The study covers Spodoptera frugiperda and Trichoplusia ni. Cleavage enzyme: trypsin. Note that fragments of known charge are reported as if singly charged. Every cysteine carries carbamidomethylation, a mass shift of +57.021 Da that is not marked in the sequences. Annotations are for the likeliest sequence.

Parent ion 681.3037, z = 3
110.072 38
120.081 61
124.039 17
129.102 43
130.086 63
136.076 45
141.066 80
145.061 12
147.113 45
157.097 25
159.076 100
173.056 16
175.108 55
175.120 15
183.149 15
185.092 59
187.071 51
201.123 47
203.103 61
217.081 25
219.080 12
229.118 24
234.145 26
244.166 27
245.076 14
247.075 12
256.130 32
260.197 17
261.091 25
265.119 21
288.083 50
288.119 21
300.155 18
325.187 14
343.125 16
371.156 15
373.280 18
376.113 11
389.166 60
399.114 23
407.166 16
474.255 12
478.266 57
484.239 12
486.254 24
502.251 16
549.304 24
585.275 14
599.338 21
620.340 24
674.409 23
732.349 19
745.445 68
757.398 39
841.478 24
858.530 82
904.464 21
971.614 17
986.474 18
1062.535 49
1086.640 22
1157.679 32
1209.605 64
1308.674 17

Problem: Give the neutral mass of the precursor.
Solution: The m/z less the proton mass (1.00728), all multiplied by 3, is 2040.889 Da.

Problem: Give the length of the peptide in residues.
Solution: A total of 19 residues.

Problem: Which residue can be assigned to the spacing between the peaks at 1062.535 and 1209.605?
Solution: The gap comes to 147.070. The residue that fits is phenylalanine (F), residue mass 147.068.

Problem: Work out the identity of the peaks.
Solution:
H immonium: 110.07
F immonium: 120.08
y1-H2O: 129.10
y1-NH3: 130.09
y1: 147.11
a2: 159.08
b2: 187.07
y2: 234.15
internal DGD: 288.08
y4: 478.27
y5: 549.30
y6: 620.34
y7: 757.40
y8: 904.46
y10: 1062.54
y11: 1209.61
y12: 1308.67

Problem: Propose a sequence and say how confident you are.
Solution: GEDGDMEVFSAFHAAPFSK - 99%

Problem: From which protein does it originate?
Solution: 97 kDa heat shock protein isoform X1 (LOC118263319, A0A9R0E939, Spodoptera frugiperda), residues 414 to 432; the same sequence is also encoded elsewhere (other genes: 2).

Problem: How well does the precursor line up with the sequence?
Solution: From the calculated m/z, 681.3035, an error of +0.3 ppm follows.

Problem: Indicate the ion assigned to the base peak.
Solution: m/z 159.076 corresponds to a2, i.e. the first 2 residues (GE), charge 1+, minus CO.